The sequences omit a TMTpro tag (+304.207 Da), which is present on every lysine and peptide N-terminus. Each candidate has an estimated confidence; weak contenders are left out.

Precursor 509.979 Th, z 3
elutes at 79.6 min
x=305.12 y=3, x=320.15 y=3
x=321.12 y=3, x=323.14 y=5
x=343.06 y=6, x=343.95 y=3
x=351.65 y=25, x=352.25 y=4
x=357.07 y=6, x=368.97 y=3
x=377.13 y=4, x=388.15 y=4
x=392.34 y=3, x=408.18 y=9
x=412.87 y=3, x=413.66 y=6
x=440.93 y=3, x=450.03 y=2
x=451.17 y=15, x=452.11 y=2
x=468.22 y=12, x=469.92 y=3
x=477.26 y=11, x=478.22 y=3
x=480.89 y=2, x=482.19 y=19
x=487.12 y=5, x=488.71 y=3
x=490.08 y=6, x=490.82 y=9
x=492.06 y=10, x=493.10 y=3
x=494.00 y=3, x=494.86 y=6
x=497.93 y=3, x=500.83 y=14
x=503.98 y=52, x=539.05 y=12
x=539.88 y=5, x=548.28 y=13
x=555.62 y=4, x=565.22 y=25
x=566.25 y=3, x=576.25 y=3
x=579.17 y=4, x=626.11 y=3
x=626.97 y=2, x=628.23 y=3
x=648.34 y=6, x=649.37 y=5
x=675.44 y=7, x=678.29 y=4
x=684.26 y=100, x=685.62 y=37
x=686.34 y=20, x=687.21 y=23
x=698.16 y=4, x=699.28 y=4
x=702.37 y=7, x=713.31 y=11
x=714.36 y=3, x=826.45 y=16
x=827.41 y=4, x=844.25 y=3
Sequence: LTGHLHNK (99%)
Formula: C56[13C]14H116N16[15N]4O17; Share of listed intensity explained: 54%; Cleavages seen: 5 of 7; Observed mass: 1526.915 Da
Peak assignments: y1 = 451.17; y2 = 565.22; y3 = 702.37; y3^2 = 351.65; y4^2 = 408.18; y5^2 = 477.26; b3 = 576.25; b4 = 713.31; b5 = 826.45; b6^2 = 482.19; b7^2 = 539.05; y3-18 = 684.26; a3 or y2-17 = 548.28; prec-18^3 = 503.98; y1+i = 452.11; y2+i = 566.25; b4+i = 714.36; b5+i = 827.41

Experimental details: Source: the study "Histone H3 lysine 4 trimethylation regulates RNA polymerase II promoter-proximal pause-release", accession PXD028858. The material is from Mus musculus. Recorded for this sample: strain: E14 embryonic stem cells, DPY30-mAID; material: cells; extract: immunoprecipitate; mixed conditions: vehicle (DMSO) 0 h and auxin 8 h; anti-RNA polymerase II and IgG control pull-downs. The protease used was trypsin. The instrument was Orbitrap Fusion Lumos, and the fragmentation method was CID. MS2 resolution: low (0.5 m/z tolerance).